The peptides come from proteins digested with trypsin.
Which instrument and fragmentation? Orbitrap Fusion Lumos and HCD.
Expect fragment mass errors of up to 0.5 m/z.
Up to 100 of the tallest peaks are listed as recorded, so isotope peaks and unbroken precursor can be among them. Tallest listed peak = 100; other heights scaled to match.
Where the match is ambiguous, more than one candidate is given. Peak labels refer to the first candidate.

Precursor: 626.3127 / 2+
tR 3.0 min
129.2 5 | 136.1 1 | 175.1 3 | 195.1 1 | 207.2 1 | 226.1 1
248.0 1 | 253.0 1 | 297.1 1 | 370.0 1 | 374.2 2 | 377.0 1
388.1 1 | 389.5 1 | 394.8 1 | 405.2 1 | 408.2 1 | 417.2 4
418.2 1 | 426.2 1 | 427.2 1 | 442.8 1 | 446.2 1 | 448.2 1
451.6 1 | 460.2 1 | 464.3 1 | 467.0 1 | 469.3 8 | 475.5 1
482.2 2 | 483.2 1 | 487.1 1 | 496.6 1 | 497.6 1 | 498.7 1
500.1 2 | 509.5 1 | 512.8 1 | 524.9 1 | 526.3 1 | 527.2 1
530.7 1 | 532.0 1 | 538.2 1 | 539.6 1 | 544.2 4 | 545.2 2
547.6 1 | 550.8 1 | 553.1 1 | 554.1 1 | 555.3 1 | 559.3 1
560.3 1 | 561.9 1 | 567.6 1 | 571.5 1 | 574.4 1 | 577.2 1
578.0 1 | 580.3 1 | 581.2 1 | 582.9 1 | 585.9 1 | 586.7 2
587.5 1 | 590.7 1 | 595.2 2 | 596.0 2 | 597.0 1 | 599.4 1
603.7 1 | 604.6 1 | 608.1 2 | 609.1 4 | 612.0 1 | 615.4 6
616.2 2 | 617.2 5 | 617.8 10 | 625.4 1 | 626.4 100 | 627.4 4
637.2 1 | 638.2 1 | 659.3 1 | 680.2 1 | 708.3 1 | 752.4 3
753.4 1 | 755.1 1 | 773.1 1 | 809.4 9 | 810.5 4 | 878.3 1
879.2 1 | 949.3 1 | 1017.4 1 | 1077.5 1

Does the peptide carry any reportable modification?
Yes, modified as follows: formylation on the N-terminus.

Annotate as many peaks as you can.
175.1 [y1 +R], 374.2 [y4 +AGA], 487.1 [y5 +L], 544.2 [y6 +G], 615.4 [y7 +A], 752.4 [y8 +H], 809.4 [y9 +G], 405.2 [y9++], 500.1 [b5], 637.2 [b6 +H], 708.3 [b7 +A], 878.3 [b9 +GL], 949.3 [b10 +A], 1077.5 [b12 +GA], 526.3 [y6-H2O], 297.1 [b3-H2O], 426.2 [b4-NH3], 482.2 [b5-H2O], 617.2 [p-H2O++], 545.2 [y6 isotope], 616.2 [y7 isotope], 638.2 [b6 isotope], 753.4 [y8 isotope], 810.5 [y9 isotope]

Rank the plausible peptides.
[+27.9949]-NGDKGHAGLAGAR
Estimated confidence: 85%